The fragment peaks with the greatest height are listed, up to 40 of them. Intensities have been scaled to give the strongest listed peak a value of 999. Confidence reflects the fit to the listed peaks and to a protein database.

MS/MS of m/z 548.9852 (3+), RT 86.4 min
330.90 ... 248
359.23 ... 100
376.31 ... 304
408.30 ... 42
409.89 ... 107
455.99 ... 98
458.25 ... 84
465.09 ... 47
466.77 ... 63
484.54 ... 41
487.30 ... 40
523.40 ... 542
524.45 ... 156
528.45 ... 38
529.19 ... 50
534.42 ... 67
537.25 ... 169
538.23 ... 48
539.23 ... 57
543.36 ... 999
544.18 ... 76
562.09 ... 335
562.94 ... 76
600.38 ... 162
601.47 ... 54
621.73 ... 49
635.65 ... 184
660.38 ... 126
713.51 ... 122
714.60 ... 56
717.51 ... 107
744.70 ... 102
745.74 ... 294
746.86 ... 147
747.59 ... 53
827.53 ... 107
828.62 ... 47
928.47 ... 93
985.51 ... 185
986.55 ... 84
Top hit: (tmt)-EGALLNTGHFK(tmt)
Estimated confidence: 99%
Calculated mass: 1643.9401 Da; Error: -3.8 ppm; Explained intensity: 77%; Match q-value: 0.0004; Protein: 5'-nucleotidase (NT5C3B, A0A671XPD1); Location: 211-221; Taxon: Sparus aurata; Precursor neutral mass: 1643.934 Da
Peak annotations: y3 2+ (330.90), b1 (359.23), y1 (376.31), y5 2+ (409.89), b7-H2O 2+ (455.99), y6-NH3 2+ or y6-H2O 2+ (458.25), y6 2+ (466.77), b8-H2O 2+ (484.54), b3 (487.30), y2 (523.40), y2 isotope (524.45), parent-H2O 3+ (543.36), b9 2+ (562.09), b4 (600.38), b4 isotope (601.47), b10 2+ (635.65), y3 (660.38), b5 (713.51), b5 isotope (714.60), y4 (717.51), b6 (827.53), b6 isotope (828.62), b7 (928.47), b8 (985.51), b8 isotope (986.55)

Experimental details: The material is from Sparus aurata. FACS-isolated cells or sperm lysed in SDS; FASP tryptic digestion; TMT 6-plex (whole cell) or 10-plex (nuclear) labelling; SCX or high-pH RP fractionation; nanoLC-MS/MS on LTQ-Orbitrap XL (CID/HCD) or Orbitrap Fusion Lumos (SPS-MS3). Digestion was done with trypsin. Fragmentation method: CID. The fragment scans are low resolution (about ±0.5 m/z).